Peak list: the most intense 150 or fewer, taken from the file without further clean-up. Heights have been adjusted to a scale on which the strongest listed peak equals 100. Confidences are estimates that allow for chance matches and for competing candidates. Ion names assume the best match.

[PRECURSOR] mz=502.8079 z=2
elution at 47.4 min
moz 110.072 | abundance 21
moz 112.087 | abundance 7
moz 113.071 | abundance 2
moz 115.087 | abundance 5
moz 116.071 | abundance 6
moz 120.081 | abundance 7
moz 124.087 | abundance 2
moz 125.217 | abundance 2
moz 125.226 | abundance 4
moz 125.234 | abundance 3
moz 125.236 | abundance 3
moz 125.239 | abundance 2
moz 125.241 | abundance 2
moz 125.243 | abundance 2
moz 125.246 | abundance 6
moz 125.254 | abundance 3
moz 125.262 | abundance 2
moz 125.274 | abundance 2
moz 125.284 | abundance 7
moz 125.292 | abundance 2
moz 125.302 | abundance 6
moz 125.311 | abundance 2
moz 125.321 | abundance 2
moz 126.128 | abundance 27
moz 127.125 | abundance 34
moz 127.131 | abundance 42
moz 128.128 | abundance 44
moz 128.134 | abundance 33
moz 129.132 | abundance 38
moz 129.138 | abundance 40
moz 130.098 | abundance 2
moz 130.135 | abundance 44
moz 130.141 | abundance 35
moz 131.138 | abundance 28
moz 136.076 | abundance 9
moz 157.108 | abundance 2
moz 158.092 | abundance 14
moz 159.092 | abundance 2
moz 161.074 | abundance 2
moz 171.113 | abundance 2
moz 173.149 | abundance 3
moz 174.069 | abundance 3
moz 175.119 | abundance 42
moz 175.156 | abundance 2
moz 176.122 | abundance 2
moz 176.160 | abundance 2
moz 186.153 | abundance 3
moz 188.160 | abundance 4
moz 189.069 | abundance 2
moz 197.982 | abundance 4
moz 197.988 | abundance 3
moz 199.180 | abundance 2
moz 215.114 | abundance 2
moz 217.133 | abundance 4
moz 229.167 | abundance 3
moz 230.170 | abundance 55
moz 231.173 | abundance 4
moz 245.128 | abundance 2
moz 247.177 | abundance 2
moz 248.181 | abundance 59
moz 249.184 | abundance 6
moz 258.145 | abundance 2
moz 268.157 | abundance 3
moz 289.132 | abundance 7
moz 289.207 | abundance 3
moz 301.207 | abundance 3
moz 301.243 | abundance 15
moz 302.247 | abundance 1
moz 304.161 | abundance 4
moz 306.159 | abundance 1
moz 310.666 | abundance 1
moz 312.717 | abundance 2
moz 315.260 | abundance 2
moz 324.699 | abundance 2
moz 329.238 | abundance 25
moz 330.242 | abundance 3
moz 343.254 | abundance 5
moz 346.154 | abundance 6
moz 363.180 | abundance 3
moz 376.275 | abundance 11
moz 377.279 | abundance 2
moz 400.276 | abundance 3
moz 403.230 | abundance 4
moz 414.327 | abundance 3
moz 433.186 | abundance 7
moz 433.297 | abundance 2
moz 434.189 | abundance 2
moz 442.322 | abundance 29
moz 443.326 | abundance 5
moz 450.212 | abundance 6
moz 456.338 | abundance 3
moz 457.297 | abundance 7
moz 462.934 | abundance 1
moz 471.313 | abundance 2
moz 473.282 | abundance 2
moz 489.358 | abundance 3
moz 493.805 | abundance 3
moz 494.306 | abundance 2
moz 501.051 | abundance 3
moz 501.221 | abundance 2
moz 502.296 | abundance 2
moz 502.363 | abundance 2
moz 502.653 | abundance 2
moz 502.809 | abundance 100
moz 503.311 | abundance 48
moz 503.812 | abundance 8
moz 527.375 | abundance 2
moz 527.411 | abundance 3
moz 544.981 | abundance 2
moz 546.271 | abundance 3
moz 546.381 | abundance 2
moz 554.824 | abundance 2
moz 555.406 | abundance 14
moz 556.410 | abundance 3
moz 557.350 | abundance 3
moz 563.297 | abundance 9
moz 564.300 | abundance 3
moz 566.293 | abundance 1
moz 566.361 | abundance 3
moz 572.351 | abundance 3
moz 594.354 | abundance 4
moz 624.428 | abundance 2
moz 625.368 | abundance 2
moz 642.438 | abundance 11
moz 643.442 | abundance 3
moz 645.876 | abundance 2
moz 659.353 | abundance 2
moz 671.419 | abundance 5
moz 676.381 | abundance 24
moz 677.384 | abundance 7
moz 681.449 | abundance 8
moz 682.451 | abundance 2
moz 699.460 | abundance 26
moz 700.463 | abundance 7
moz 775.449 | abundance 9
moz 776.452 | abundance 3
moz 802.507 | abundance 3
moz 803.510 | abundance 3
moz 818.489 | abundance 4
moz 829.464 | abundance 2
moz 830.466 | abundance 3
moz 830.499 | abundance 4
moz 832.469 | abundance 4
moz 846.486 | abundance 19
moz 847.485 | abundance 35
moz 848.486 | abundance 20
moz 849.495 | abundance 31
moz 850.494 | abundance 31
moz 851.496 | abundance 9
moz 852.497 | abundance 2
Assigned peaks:
imm R-NH3 112.09
reporter 126.13
reporter 127.13
reporter 127.13
reporter 128.13
reporter 128.13
reporter 129.13
reporter 129.14
reporter 130.14
reporter 130.14
reporter 131.14
y1-H2O 157.11
y1-NH3 158.09
y1 175.12
y1 iso1 176.12
cleaved tag 230.17
cleaved tag iso1 231.17
int ISG 258.15
y2-NH3 289.13
a1 301.24
a1 iso1 302.25
y2 306.16
b1 329.24
b1 iso1 330.24
y3-NH3 346.15
y3 363.18
a2 414.33
y4-NH3 433.19
y4-NH3 iso1 434.19
b2 442.32
b2 iso1 443.33
y4 450.21
precursor-H2O^2+ 493.81
precursor-H2O^2+ iso1 494.31
precursor^2+ 502.81
precursor^2+ iso1 503.31
precursor^2+ iso2 503.81
a3 527.41
y5-NH3 546.27
b3 555.41
b3 iso1 556.41
y5 563.30
y5 iso1 564.30
b4-H2O 624.43
b4 642.44
b4 iso1 643.44
y6-NH3 659.35
y6 676.38
y6 iso1 677.38
b5-H2O 681.45
b5-H2O iso1 682.45
b5 699.46
b5 iso1 700.46
a6 802.51
b6 830.50
Plausible peptides: {"[+229.1629]-VLISGMR": "99%"}
PTMs: a TMT 6/10/11-plex tag on the N-terminus; Molecular formula: C41[13C]4H82N11[15N]O11S; Bonds covered: 6 of 6; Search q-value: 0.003; From protein: E1 ubiquitin-activating enzyme (uba1, A0A8C5C4J7); Measured neutral mass: 1003.601 Da

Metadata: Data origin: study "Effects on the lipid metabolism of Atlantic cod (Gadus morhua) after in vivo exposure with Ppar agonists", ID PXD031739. Sample: Gadus morhua. Recorded for this sample: material: liver. Digested with trypsin. Measured on Q Exactive (HCD).